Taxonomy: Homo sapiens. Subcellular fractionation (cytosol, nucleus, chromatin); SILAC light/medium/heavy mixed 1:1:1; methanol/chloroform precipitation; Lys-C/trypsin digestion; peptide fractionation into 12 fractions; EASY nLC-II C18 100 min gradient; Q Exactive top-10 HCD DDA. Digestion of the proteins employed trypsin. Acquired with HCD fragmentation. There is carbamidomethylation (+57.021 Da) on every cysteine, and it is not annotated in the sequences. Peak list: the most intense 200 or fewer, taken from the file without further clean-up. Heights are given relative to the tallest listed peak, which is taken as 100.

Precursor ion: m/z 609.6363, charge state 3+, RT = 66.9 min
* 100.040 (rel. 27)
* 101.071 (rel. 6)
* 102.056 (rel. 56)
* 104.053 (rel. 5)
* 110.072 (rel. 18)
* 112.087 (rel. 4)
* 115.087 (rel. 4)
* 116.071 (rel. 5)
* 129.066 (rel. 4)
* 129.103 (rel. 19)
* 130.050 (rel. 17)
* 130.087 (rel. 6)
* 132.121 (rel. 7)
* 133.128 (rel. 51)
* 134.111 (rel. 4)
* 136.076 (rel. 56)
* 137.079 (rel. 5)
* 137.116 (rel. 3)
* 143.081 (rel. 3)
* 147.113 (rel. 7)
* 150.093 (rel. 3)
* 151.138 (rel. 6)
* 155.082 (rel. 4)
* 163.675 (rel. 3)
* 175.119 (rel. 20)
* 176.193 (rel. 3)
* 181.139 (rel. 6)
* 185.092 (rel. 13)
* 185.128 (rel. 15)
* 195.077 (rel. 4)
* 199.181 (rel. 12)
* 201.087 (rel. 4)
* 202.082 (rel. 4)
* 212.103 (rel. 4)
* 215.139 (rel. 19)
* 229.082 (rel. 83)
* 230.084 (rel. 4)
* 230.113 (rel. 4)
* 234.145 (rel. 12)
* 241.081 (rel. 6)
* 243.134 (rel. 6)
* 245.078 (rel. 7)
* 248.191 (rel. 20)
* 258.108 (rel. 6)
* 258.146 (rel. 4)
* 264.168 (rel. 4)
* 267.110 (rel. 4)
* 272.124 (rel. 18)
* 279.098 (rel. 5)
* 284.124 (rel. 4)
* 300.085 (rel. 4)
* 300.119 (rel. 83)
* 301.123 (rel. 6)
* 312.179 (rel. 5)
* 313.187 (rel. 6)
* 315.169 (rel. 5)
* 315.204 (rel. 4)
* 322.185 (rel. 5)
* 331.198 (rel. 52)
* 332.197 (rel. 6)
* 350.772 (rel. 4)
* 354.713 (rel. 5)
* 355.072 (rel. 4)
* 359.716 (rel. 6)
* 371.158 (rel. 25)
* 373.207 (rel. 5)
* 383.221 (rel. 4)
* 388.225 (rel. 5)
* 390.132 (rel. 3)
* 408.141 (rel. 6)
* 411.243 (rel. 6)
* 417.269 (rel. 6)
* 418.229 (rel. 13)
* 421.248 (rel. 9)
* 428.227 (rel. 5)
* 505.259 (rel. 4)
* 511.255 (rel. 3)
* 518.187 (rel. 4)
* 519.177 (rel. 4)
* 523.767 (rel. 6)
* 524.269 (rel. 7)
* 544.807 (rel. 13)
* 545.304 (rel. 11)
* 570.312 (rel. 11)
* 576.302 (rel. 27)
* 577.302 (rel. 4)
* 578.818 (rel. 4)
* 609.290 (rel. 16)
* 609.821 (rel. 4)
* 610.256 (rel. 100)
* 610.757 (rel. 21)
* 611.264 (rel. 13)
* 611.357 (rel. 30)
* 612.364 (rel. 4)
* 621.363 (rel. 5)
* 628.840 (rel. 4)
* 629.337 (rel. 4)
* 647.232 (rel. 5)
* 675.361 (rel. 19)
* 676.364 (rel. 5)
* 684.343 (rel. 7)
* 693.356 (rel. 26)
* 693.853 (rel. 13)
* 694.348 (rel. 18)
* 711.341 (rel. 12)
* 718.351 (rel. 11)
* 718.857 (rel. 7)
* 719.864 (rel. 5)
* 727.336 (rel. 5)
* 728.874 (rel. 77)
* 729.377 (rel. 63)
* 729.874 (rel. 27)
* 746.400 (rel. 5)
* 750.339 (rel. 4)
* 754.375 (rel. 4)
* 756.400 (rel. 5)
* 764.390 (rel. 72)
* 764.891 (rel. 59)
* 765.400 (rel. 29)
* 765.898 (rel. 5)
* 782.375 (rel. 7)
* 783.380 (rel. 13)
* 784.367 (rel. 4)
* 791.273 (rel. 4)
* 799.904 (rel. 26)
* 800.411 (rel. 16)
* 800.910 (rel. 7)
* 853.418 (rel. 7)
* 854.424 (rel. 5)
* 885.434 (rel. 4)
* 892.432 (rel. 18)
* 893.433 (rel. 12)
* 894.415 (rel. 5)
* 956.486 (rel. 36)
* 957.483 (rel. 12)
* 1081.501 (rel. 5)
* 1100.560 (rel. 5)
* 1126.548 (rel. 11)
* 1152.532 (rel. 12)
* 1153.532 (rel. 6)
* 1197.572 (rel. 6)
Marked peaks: 147.113 [y1 +K]; 234.145 [y2 +S]; 331.198 [y3 +P]; 418.229 [y4 +S]; 505.259 [y5 +S]; 576.302 [y6 +A]; 675.361 [y7 +V]; 746.400 [y8 +A]; 1100.560 [y12]; 628.840 [y13++ +R]; 693.356 [y14++ +E]; 728.874 [y15++ +A]; 764.390 [y16++ +A]; 799.904 [y17++ +A]; 100.040 [b1 +[Acetyl]-G]; 229.082 [b2 +E]; 300.119 [b3 +A]; 371.158 [b4 +A]; 727.336 [b7 +AER]; 1081.501 [b11]; 1152.532 [b12 +A]; 129.103 [y1-H2O]; 130.087 [y1-NH3]; 313.187 [y3-H2O]; 684.343 [y14-H2O++]; 201.087 [a2]; 272.124 [a3]; 115.087 [internal AA-CO]; 143.081 [internal AA]; 155.082 [internal PG]; 185.092 [internal SP]; 258.108 [internal GEA]; 258.146 [internal VAS]; 284.124 [internal PGE]; 428.227 [internal AAER]; 102.056 [immonium E]; 112.087 [immonium R-NH3]; 230.084 [b2 iso1]; 301.123 [b3 iso1]; 577.302 [y6 iso1]; 629.337 [y13++ iso1]; 676.364 [y7 iso1]; 693.853 [y14++ iso1]; 729.377 [y15++ iso1]; 729.874 [y15++ iso2]; 764.891 [y16++ iso1]; 765.400 [y16++ iso2]; 765.898 [y16++ iso3]; 800.411 [y17++ iso1]; 800.910 [y17++ iso2]; 1153.532 [b12 iso1]
Sequences that fit:
#1 [Acetyl]-GEAAAERPGEAAVASSPSK - 99%
Formula: C75H123N23O30
Monoisotopic mass: 1825.8806 Da
Precursor mass error: +3.5 ppm
Matched intensity: 53%
Backbone bonds with an ion: 15 of 18
Protein match: Myristoylated alanine-rich C-kinase substrate (MARCKS, P29966)
Protein positions: 12-30
Organism: Homo sapiens
Neutral mass: 1825.887 Da